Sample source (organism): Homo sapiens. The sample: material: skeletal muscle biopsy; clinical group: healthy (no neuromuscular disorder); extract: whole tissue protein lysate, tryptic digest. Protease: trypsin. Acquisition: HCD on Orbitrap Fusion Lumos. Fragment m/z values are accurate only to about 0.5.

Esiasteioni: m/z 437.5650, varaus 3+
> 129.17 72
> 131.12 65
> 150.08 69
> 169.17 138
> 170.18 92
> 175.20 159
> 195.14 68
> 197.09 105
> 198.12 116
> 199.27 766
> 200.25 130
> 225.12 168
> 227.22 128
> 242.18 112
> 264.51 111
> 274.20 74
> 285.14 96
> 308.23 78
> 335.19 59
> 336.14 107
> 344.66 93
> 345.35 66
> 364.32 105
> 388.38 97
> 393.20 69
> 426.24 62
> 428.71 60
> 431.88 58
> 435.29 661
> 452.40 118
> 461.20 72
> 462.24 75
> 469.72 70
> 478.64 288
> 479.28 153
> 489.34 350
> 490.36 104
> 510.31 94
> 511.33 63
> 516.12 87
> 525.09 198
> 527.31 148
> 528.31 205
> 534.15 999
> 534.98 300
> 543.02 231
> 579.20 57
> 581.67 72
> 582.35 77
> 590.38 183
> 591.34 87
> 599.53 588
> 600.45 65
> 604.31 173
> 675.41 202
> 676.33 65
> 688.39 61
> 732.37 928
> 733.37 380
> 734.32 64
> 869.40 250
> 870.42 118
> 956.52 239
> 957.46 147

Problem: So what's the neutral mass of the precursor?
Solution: 1309.673 Da, which is the difference m/z − 1.00728 multiplied by 3.

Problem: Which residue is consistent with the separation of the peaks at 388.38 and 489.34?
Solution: The spacing of 100.96 matches threonine (T), whose residue mass is 101.05.

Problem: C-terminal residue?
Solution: R (arginine).

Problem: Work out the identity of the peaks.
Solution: y(1) at 175.20, a(2) at 199.27, b(2) at 227.22, y(2) at 274.20, b(7)-H2O^2+ at 345.35, y(3) at 388.38, y(8)-H2O^2+ at 426.24, y(8)^2+ at 435.29, b(9)^2+ at 462.24, y(9)^2+ at 478.64, y(4) at 489.34, y(4) 13C at 490.36, b(10)-H2O^2+ at 510.31, y(10)^2+ at 543.02, y(11)-H2O^2+ at 590.38, y(11)^2+ at 599.53, y(5) at 604.31, y(6) at 675.41, y(6) 13C at 676.33, y(7) at 732.37, y(7) 13C at 733.37, y(8) at 869.40, y(8) 13C at 870.42, y(9) at 956.52, y(9) 13C at 957.46

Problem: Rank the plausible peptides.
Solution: LLQSHGADTNVR, firm

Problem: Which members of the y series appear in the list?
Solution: y1, y2, y3, y4, y5, y6, y7, y8, y9, y10 and y11.